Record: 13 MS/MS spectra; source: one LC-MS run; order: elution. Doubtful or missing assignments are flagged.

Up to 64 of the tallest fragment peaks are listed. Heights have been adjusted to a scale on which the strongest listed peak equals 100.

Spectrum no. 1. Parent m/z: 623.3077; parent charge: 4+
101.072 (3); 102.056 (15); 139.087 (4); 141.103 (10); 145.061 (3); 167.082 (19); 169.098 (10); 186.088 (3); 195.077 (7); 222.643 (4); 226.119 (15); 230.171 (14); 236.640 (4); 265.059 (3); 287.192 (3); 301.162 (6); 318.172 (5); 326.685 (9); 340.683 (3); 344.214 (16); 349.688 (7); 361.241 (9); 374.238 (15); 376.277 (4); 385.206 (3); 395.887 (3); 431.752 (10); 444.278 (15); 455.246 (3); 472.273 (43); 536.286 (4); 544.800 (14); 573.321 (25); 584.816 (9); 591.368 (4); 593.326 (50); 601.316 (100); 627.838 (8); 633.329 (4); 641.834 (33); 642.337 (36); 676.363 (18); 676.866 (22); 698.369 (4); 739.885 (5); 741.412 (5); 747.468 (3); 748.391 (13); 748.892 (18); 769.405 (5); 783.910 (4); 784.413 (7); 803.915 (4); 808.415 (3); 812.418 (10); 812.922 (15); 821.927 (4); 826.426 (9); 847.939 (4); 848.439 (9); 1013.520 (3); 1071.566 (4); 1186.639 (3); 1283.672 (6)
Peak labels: 376.277 = y1 +K[TMT6plex]; 591.368 = y3 +NT; 747.468 = y4 +R; 374.238 = y4^2; 431.752 = y5^2 +D; 544.800 = y7^2 +PE; 593.326 = y8^2 +P; 395.887 = y8^3; 287.192 = b1 +[TMT6plex]-G; 344.214 = b2 +G; 472.273 = b3 +Q; 601.316 = b4 +E; 698.369 = b5 +P; 769.405 = b6 +A; 826.426 = b7 +G; 1071.566 = y7-NH3; 536.286 = y7-NH3^2; 584.816 = y8-NH3^2; 627.838 = y9-H3PO4^2; 676.363 = y10-H3PO4^2; 748.391 = y12-H3PO4^2; 783.910 = y13-H3PO4^2; 812.418 = y14-H3PO4^2; 847.939 = y15-H3PO4^2; 455.246 = b3-NH3; 808.415 = b7-H2O; 444.278 = a3; 573.321 = a4; 741.412 = a6; 141.103 = int. PA-CO; 145.061 = int. GS; 169.098 = int. PA; 186.088 = int. GQ; 226.119 = int. PAG; 265.059 = int. PS[Phospho]; 101.072 = imm. Q; 102.056 = imm. E; 230.171 = intact tag; 676.866 = y10-H3PO4^2 iso1; 748.892 = y12-H3PO4^2 iso1; 784.413 = y13-H3PO4^2 iso1; 812.922 = y14-H3PO4^2 iso1
Candidate: [TMT6plex]-GGQEPAGAGSPS[Phospho]PPEDRNTK[TMT6plex] (confident)
Formula: C95[13C]8H167N28[15N]2O39P | Theoretical neutral mass: 2489.1953 Da | Explained intensity: 75% | Protein's organism: Mus musculus | Residues the ladder does not order: A8-S12, P14-E15, N18-T19

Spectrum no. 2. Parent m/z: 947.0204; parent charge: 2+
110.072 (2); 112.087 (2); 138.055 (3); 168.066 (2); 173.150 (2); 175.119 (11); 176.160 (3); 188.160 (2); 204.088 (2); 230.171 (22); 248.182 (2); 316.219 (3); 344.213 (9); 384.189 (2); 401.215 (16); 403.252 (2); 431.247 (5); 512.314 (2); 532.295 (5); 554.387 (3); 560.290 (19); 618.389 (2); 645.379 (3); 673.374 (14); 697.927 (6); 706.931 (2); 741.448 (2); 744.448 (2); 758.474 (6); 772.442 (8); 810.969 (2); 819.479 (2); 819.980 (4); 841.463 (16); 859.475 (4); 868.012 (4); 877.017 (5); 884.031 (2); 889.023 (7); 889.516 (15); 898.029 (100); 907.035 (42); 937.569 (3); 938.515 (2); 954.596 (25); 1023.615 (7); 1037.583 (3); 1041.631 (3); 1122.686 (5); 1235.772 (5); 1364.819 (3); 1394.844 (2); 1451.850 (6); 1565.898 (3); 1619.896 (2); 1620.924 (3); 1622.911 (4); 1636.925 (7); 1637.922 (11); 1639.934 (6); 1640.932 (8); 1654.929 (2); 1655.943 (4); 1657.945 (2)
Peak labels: 175.119 = y1 +R; 401.215 = y3 +PE; 758.474 = y4 +K[TMT6plex]; 954.596 = y6 +PV; 344.213 = b1 +[TMT6plex]-N; 431.247 = b2 +S; 560.290 = b3 +E; 673.374 = b4 +L; 772.442 = b5 +V; 384.189 = y3-NH3; 741.448 = y4-NH3; 937.569 = y6-NH3; 1023.615 = y7-H3PO4; 512.314 = y7-H3PO4^2; 1122.686 = y8-H3PO4; 1235.772 = y9-H3PO4; 618.389 = y9-H3PO4^2; 1364.819 = y10-H3PO4; 1451.850 = y11-H3PO4; 841.463 = b6-H3PO4; 1037.583 = b8-H3PO4; 1394.844 = b9-H3PO4; 697.927 = b9-H3PO4^2; 810.969 = b11-H3PO4^2; 316.219 = a1; 403.252 = a2; 532.295 = a3; 645.379 = a4; 744.448 = a5; 898.029 = p-H3PO4^2; 554.387 = int. PVK[TMT6plex]; 112.087 = imm. R-NH3; 230.171 = intact tag
Candidate: [TMT6plex]-NSELVS[Phospho]PVK[TMT6plex]PER (confident)
Formula: C74[13C]8H140N19[15N]2O27P | Theoretical neutral mass: 1892.0174 Da | Explained intensity: 67% | Protein's organism: Mus musculus | Residues the ladder does not order: P7-V8, P10-E11

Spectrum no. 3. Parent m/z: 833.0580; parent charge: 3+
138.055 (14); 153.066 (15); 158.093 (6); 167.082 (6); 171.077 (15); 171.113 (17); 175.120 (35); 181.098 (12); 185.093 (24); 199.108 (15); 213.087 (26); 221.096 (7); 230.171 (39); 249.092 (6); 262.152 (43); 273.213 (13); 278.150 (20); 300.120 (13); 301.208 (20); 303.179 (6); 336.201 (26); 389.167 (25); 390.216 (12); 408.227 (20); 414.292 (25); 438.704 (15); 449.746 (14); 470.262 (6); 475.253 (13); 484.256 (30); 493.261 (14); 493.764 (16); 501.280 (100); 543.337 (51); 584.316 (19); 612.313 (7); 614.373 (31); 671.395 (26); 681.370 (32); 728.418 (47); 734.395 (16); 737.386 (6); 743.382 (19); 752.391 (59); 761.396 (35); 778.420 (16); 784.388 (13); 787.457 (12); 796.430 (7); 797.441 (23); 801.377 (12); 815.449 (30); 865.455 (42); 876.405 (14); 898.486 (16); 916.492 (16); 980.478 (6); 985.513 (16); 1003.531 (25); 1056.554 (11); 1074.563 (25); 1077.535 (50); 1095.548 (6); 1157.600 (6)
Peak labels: 175.120 = y1 +R; 303.179 = y2 +Q; 501.280 = y4 +PT; 876.405 = y7 +PPT[Phospho]; 438.704 = y7^2; 301.208 = b1 +[TMT6plex]-A; 414.292 = b2 +L; 543.337 = b3 +E; 614.373 = b4 +A; 671.395 = b5 +G; 728.418 = b6 +G; 815.449 = b7 +S; 916.492 = b8 +T; 1003.531 = b9 +S; 1074.563 = b10 +A; 158.093 = y1-NH3; 484.256 = y4-NH3; 584.316 = y5-H3PO4; 681.370 = y6-H3PO4; 778.420 = y7-H3PO4; 865.455 = y8-H3PO4; 980.478 = y9-H3PO4; 1077.535 = y10-H3PO4; 797.441 = b7-H2O; 898.486 = b8-H2O; 985.513 = b9-H2O; 1056.554 = b10-H2O; 1157.600 = b11-CH4SO; 273.213 = a1; 787.457 = a7; 167.082 = int. SP-H2O; 171.113 = int. TP-CO; 181.098 = int. TP-H2O; 185.093 = int. SP; 199.108 = int. TP; 213.087 = int. PD; 221.096 = int. M[Oxidation]T-CO; 249.092 = int. M[Oxidation]T; 300.120 = int. PDS; 230.171 = intact tag
Candidate: [TMT6plex]-ALEAGGSTSAM[Oxidation]TPDSPPT[Phospho]PTQR (confident)
Formula: C97[13C]4H167N27[15N]O41PS | Theoretical neutral mass: 2496.1406 Da | Explained intensity: 68% | Protein's organism: Mus musculus | Residues the ladder does not order: M11-S15, P16-T18, P19-T20

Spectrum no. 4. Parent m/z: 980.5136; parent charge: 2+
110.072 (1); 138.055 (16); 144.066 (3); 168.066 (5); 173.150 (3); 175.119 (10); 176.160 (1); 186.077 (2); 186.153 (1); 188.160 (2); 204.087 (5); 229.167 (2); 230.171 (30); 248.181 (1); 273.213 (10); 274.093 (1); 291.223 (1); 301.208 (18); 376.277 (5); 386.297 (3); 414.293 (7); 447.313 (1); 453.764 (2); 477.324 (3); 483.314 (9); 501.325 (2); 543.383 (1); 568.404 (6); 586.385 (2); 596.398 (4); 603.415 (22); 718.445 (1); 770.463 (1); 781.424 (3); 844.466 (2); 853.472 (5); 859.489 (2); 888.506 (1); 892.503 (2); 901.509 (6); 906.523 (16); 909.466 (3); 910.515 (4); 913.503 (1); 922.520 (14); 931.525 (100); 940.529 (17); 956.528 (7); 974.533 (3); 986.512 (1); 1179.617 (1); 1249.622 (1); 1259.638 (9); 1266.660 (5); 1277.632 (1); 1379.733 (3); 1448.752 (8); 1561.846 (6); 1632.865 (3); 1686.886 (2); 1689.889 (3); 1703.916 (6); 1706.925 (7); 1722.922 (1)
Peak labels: 175.119 = y1 +R; 603.415 = y3 +AK[TMT6plex]; 718.445 = y4 +D; 906.523 = y6 +ST; 1179.617 = y9 +SAD; 1266.660 = y10 +S; 1379.733 = y11 +L; 301.208 = b1 +[TMT6plex]-A; 414.293 = b2 +L; 586.385 = y3-NH3; 888.506 = y6-H2O; 1249.622 = y10-NH3; 1448.752 = y12-H3PO4; 1561.846 = y13-H3PO4; 781.424 = y13-H3PO4^2; 483.314 = b3-H3PO4; 596.398 = b4-H3PO4; 770.463 = b6-H3PO4; 956.528 = b8-H3PO4; 1259.638 = b11-H3PO4; 844.466 = b13-H3PO4^2; 273.213 = a1; 386.297 = a2; 931.525 = p-H3PO4^2; 230.171 = intact tag
Candidate: [TMT6plex]-ALS[Phospho]LSSADSTDAK[TMT6plex]R (confident)
Formula: C73[13C]8H141N20[15N]2O31P | Theoretical neutral mass: 1959.0080 Da | Explained intensity: 65% | Protein's organism: Mus musculus | Residues the ladder does not order: S6-D8, S9-T10, A12-K13

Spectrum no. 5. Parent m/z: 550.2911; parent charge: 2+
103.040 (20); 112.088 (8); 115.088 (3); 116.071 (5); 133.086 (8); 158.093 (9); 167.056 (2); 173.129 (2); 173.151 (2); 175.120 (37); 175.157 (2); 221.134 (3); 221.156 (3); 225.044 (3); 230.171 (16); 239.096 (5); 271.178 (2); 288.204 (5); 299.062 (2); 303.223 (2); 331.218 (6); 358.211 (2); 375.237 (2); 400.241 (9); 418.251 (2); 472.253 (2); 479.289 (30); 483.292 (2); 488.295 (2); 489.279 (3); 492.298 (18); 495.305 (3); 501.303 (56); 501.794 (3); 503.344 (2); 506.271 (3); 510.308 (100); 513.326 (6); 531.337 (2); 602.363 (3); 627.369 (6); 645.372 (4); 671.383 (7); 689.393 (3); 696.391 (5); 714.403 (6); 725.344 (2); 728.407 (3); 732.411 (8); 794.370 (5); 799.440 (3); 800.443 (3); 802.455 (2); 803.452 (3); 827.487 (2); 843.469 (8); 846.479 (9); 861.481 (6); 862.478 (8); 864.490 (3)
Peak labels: 175.120 = y1 +R; 288.204 = y2 +L; 375.237 = y3 +S; 489.279 = y4 +N; 602.363 = y5 +I; 331.218 = b1 +[TMT6plex]-T; 725.344 = b4 +S[Phospho]IN; 158.093 = y1-NH3; 271.178 = y2-NH3; 358.211 = y3-NH3; 472.253 = y4-NH3; 671.383 = y6-H3PO4; 400.241 = b2-H3PO4; 513.326 = b3-H3PO4; 627.369 = b4-H3PO4; 714.403 = b5-H3PO4; 794.370 = b5-H2O; 827.487 = b6-H3PO4; 303.223 = a1; 501.303 = p-H3PO4^2; 112.088 = imm. R-NH3; 230.171 = intact tag
Candidate: [TMT6plex]-TS[Phospho]INSLR (fairly confident)
Formula: C40[13C]4H80N12[15N]O17P | Theoretical neutral mass: 1098.5637 Da | Explained intensity: 40% | Protein's organism: Mus musculus | Residues the ladder does not order: none

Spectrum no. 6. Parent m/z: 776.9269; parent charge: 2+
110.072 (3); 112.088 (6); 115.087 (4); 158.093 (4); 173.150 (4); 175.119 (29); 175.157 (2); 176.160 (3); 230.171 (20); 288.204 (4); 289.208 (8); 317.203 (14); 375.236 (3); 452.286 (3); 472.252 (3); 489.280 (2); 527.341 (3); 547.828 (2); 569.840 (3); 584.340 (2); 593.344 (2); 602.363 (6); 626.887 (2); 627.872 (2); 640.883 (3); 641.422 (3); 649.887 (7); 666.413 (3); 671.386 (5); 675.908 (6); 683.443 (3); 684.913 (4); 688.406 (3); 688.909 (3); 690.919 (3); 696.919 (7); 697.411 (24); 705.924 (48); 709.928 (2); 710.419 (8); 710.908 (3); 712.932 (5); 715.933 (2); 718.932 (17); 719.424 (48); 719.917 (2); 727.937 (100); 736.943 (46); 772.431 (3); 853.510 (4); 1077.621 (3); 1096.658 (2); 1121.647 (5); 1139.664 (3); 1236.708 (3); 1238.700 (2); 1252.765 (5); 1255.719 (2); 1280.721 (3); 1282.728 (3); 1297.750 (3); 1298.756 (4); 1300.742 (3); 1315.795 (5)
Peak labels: 175.119 = y1 +R; 288.204 = y2 +L; 375.236 = y3 +S; 489.280 = y4 +N; 602.363 = y5 +I; 317.203 = b1 +[TMT6plex]-S; 527.341 = b3 +PL; 683.443 = b4 +R; 158.093 = y1-NH3; 472.252 = y4-NH3; 671.386 = y6-H3PO4; 772.431 = y7-H3PO4; 569.840 = y10-H3PO4^2; 666.413 = b4-NH3; 853.510 = b6-H3PO4; 640.883 = b10-H3PO4^2; 289.208 = a1; 727.937 = p-H3PO4^2; 112.088 = imm. R-NH3; 230.171 = intact tag
Candidate: [TMT6plex]-SPLRTS[Phospho]INSLR (fairly confident); alternatively [TMT6plex]-SPLRT[Phospho]SINSLR (doubtful)
Too few site-determining ions to place the modification firmly.
Formula: C60[13C]4H115N19[15N]O22P | Theoretical neutral mass: 1551.8337 Da | Explained intensity: 42% | Protein's organism: Mus musculus | Residues the ladder does not order: P2-L3, T5-S6

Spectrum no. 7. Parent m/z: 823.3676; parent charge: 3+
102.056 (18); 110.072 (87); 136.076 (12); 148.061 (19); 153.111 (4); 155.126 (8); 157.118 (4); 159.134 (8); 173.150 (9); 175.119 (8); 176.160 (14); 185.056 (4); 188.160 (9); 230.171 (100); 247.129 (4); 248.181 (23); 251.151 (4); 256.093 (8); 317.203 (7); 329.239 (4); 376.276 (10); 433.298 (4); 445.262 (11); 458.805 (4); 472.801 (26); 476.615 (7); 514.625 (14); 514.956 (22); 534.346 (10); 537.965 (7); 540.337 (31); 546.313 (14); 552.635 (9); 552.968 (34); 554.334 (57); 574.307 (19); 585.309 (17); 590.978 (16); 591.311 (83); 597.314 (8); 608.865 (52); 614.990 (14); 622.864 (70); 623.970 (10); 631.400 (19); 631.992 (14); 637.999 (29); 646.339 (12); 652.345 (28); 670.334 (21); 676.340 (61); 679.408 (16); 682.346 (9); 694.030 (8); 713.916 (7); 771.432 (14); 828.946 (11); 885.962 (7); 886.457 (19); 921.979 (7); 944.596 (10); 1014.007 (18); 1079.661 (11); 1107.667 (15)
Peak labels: 148.061 = y1 +E; 247.129 = y2 +V; 329.239 = b1 +[TMT6plex]-V; 944.596 = b5; 472.801 = b5^2; 1107.667 = b6 +Y; 554.334 = b6^2; 622.864 = b7^2 +H; 679.408 = b8^2 +L; 713.916 = b9-H3PO4^2; 771.432 = b10-H3PO4^2; 885.962 = b12-H3PO4^2; 1079.661 = a6; 102.056 = imm. E; 110.072 = imm. H; 136.076 = imm. Y; 230.171 = intact tag
Candidate: [TMT6plex]-VK[TMT6plex]GSNYHLS[Phospho]DNDAS[Phospho]DVE (confident)
Formula: C92[13C]8H158N24[15N]2O42P2 | Theoretical neutral mass: 2467.0711 Da | Explained intensity: 38% | Protein's organism: Mus musculus | Residues the ladder does not order: K2-N5, S9-D15

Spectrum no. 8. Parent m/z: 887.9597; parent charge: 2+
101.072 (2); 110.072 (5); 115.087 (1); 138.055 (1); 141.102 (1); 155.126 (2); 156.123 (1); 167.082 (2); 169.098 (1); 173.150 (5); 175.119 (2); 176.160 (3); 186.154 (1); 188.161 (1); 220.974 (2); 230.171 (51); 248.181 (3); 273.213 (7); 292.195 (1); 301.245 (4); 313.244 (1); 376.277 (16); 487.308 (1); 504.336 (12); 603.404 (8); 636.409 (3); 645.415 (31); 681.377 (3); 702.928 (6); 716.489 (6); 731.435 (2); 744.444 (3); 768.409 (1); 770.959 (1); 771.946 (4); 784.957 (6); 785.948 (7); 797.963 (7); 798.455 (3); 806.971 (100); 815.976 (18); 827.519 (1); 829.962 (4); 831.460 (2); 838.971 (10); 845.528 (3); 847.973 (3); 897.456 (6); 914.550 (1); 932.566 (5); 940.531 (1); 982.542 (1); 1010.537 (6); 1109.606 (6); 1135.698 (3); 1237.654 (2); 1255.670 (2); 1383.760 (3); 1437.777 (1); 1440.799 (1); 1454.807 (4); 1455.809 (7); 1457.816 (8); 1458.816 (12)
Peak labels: 376.277 = y1 +K[TMT6plex]; 504.336 = y2 +Q; 603.404 = y3 +V; 716.489 = y4 +L; 845.528 = y5 +E; 932.566 = y6 +S; 645.415 = y7^2 +K[TMT6plex]; 702.928 = y8^2 +D; 487.308 = y2-NH3; 827.519 = y5-H2O; 914.550 = y6-H2O; 636.409 = y7-H2O^2; 838.971 = p-H3PO4^2; 101.072 = imm. Q; 230.171 = intact tag
Candidate: [Acetyl]-T[Phospho]M[Oxidation]DK[TMT6plex]SELVQK[TMT6plex] (confident)
Formula: C67[13C]8H130N15[15N]2O27PS | Theoretical neutral mass: 1773.8989 Da | Explained intensity: 36% | Protein's organism: Mus musculus | Residues the ladder does not order: T1-M2

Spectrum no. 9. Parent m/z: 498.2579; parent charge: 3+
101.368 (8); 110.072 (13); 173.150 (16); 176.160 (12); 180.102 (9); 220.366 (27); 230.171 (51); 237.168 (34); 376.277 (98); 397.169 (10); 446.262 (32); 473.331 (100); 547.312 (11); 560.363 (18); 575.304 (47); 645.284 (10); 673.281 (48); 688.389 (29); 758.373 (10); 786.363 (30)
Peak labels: 376.277 = y1 +K[TMT6plex]; 473.331 = y2 +P; 237.168 = y2^2; 560.363 = y3 +S; 397.169 = b1 +[TMT6plex]-S[Phospho]; 673.281 = b3 +FE; 786.363 = b4 +L; 446.262 = b2-H3PO4; 575.304 = b3-H3PO4; 688.389 = b4-H3PO4; 645.284 = a3; 758.373 = a4; 230.171 = intact tag
Candidate: [TMT6plex]-S[Phospho]FELM[Oxidation]SPK[TMT6plex] (confident)
Formula: C58[13C]8H108N11[15N]2O21PS | Theoretical neutral mass: 1491.7450 Da | Explained intensity: 84% | Protein's organism: Mus musculus | Residues the ladder does not order: F2-E3

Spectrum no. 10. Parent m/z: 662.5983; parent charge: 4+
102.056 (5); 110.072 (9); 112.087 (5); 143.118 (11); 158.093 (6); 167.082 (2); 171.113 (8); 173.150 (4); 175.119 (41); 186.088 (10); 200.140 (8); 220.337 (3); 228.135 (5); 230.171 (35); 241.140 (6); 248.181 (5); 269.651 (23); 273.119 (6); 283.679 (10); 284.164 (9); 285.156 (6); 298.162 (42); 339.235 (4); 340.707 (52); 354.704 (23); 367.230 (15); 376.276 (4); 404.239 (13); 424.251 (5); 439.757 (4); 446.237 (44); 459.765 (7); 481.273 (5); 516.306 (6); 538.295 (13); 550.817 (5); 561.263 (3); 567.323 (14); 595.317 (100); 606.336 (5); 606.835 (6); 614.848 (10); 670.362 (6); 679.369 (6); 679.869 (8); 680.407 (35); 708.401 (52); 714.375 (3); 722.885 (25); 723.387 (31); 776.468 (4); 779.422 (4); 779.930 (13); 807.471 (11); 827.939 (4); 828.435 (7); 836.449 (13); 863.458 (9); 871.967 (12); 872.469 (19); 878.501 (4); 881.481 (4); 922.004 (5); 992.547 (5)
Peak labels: 175.119 = y1 +R; 446.237 = y4 +GVD; 561.263 = y5 +D; 459.765 = y6^2 +K[TMT6plex]; 516.306 = y7^2 +L; 367.230 = b1 +[TMT6plex]-H; 424.251 = b2 +G; 481.273 = b3 +G; 241.140 = b3^2; 538.295 = b4 +G; 269.651 = b4^2; 595.317 = b5 +G; 298.162 = b5^2; 708.401 = b6 +I; 354.704 = b6^2; 807.471 = b7 +V; 404.239 = b7^2; 878.501 = b8 +A; 439.757 = b8^2; 992.547 = b9 +N; 158.093 = y1-NH3; 273.119 = y2-NH3; 550.817 = y8-H3PO4^2; 614.848 = y9-H3PO4^2; 679.369 = y10-H3PO4^2; 722.885 = y11-H3PO4^2; 779.422 = y12-H3PO4^2; 836.449 = y13-H3PO4^2; 871.967 = y14-H3PO4^2; 339.235 = a1; 567.323 = a5; 680.407 = a6; 143.118 = int. GI-CO; 171.113 = int. GI; 186.088 = int. AN; 200.140 = int. NL-CO; 228.135 = int. NL; 285.156 = int. VAN; 102.056 = imm. E; 110.072 = imm. H; 112.087 = imm. R-NH3; 230.171 = intact tag; 679.869 = y10-H3PO4^2 iso1; 723.387 = y11-H3PO4^2 iso1; 872.469 = y14-H3PO4^2 iso1
Candidate: [TMT6plex]-HGGGGIVANLSEQS[Phospho]LK[TMT6plex]DGVDR (confident)
Formula: C103[13C]8H186N31[15N]2O39P | Theoretical neutral mass: 2646.3532 Da | Explained intensity: 82% | Protein's organism: Mus musculus | Residues the ladder does not order: L10-S14, G18-D20

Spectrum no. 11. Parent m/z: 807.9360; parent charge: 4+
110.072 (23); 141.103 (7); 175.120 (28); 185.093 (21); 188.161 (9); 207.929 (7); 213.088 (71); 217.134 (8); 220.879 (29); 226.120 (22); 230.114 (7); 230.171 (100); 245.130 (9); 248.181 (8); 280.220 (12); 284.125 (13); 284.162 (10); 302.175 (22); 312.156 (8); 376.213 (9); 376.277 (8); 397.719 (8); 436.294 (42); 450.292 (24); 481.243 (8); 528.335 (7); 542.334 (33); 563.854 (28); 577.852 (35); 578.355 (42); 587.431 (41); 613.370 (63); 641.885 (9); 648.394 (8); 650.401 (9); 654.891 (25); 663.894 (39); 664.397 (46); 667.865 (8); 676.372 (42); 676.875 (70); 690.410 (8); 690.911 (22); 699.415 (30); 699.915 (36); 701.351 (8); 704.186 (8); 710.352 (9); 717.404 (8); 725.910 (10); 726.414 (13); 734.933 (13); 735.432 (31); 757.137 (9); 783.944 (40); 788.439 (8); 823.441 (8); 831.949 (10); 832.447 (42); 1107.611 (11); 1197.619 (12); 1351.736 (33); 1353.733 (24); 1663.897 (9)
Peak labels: 175.120 = y1 +R; 587.431 = b1 +[TMT6plex]-K[TMT6plex]; 450.292 = b4^2 +PNT; 542.334 = b6^2 +PS; 577.852 = b7^2 +A; 613.370 = b8^2 +A; 663.894 = b9^2 +T; 699.415 = b10^2 +A; 734.933 = b11^2 +A; 1107.611 = y8-H3PO4; 1351.736 = y10-H3PO4; 676.372 = y10-H3PO4^2; 725.910 = y11-H3PO4^2; 654.891 = b9-H2O^2; 690.410 = b10-H2O^2; 726.414 = b11-NH3^2; 230.114 = int. SAA; 284.125 = int. APD; 312.156 = int. PDV; 230.171 = intact tag; 578.355 = b7^2 iso1; 664.397 = b9^2 iso1; 699.915 = b10^2 iso1
Candidate: [TMT6plex]-K[TMT6plex]PNTPSAATAAPDVPFNS[Phospho]TGSFK[TMT6plex]R (doubtful); alternatively [TMT6plex]-K[TMT6plex]PNTPSAATAAPDVPFNSTGS[Phospho]FK[TMT6plex]R (doubtful); alternatively [TMT6plex]-K[TMT6plex]PNTPSAATAAPDVPFNST[Phospho]GSFK[TMT6plex]R (doubtful)
Too few site-determining ions to place the modification firmly.
Protein's organism: Mus musculus

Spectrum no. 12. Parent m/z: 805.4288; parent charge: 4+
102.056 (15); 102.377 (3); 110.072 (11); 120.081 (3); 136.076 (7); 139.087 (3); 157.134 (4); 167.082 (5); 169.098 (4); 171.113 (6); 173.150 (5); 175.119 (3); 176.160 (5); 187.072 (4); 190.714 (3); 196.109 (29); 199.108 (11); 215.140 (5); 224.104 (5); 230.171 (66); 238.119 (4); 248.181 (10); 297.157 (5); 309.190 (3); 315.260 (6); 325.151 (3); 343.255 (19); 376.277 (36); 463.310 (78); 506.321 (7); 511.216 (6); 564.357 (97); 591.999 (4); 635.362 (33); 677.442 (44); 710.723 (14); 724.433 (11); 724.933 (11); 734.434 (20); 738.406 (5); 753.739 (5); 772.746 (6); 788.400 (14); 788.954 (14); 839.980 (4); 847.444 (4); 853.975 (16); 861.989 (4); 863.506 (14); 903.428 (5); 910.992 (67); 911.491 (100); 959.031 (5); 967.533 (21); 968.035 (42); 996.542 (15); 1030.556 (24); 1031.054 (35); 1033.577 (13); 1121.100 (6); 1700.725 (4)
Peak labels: 376.277 = y1 +K[TMT6plex]; 463.310 = y2 +S; 564.357 = y3 +T; 677.442 = y4 +L; 863.506 = y6 +GE; 343.255 = b1 +[TMT6plex]-L; 506.321 = b2 +Y; 635.362 = b3 +E; 734.434 = b4 +V; 1033.577 = b7 +AID; 724.433 = b9^2 +GK[TMT6plex]; 788.954 = b10^2 +E; 910.992 = b12^2 +ED; 967.533 = b13^2 +L; 1030.556 = b15-H3PO4^2; 315.260 = a1; 171.113 = int. VA; 187.072 = int. GE; 199.108 = int. PT; 215.140 = int. LT; 102.056 = imm. E; 136.076 = imm. Y; 230.171 = intact tag; 724.933 = b9^2 iso1; 911.491 = b12^2 iso1; 968.035 = b13^2 iso1; 1031.054 = b15-H3PO4^2 iso1
Candidate: [TMT6plex]-LYEVAIDGK[TMT6plex]EEDLGS[Phospho]PTGELTSK[TMT6plex] (fairly confident)
Formula: C130[13C]12H232N28[15N]3O50P | Theoretical neutral mass: 3217.6616 Da | Explained intensity: 78% | Protein's organism: Mus musculus | Residues the ladder does not order: A5-D7, G8-K9, E11-D12, G14-T17, G18-E19

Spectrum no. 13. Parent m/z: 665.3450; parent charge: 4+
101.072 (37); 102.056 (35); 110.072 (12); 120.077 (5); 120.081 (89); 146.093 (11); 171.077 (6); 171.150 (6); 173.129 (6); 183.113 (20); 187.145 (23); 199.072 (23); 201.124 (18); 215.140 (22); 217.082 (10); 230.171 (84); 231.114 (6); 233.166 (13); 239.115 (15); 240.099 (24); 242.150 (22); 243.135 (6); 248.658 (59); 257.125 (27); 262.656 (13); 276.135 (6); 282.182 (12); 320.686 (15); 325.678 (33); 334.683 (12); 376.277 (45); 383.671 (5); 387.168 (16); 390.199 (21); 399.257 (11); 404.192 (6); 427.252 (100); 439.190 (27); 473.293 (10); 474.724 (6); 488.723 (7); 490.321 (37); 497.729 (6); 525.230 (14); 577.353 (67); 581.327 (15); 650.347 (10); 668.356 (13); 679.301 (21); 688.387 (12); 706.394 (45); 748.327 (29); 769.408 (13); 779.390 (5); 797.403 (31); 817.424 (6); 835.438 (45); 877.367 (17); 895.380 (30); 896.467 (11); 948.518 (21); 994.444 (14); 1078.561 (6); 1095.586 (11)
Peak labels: 376.277 = y1 +K[TMT6plex]; 490.321 = y2 +N; 577.353 = y3 +S; 706.394 = y4 +E; 835.438 = y5 +E; 948.518 = y6 +L; 1095.586 = y7 +F; 525.230 = b3 +[TMT6plex]-AGS[Phospho]; 679.301 = b5 +PG; 895.380 = b7 +SE; 994.444 = b8 +V; 473.293 = y2-NH3; 688.387 = y4-H2O; 817.424 = y5-H2O; 1078.561 = y7-NH3; 427.252 = b3-H3PO4; 581.327 = b5-H3PO4; 668.356 = b6-H3PO4; 748.327 = b6-H2O; 797.403 = b7-H3PO4; 877.367 = b7-H2O; 896.467 = b8-H3PO4; 173.129 = int. VT-CO; 183.113 = int. VT-H2O; 187.145 = int. TL-CO; 199.072 = int. SE-H2O; 201.124 = int. VT; 215.140 = int. TL; 217.082 = int. SE; 242.150 = int. LQ; 243.135 = int. LE; 257.125 = int. QQ; 276.135 = int. QF; 404.192 = int. QQF; 101.072 = imm. Q; 102.056 = imm. E; 120.081 = imm. F; 230.171 = intact tag
Candidate: [TMT6plex]-AGS[Phospho]PGSEVVTLQQFLEESNK[TMT6plex] (confident)
Formula: C107[13C]8H187N26[15N]2O41P | Theoretical neutral mass: 2657.3355 Da | Explained intensity: 74% | Protein's organism: Mus musculus | Residues the ladder does not order: A1-S3, P4-G5, S6-E7, V9-Q13

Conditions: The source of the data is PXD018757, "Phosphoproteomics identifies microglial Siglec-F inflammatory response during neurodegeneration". The sample originates from Mus musculus. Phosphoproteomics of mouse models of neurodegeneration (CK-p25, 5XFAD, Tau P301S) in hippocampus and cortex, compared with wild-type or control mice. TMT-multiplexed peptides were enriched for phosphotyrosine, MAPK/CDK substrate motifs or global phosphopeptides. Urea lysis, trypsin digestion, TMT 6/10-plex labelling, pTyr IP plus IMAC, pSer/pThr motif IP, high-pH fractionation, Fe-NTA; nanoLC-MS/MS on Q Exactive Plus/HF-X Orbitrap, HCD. Conditions of this sample: method: TMT labelled, phosphopeptide enrichment, LC-MS/MS. enzyme=trypsin. The experiment used HCD for fragmentation.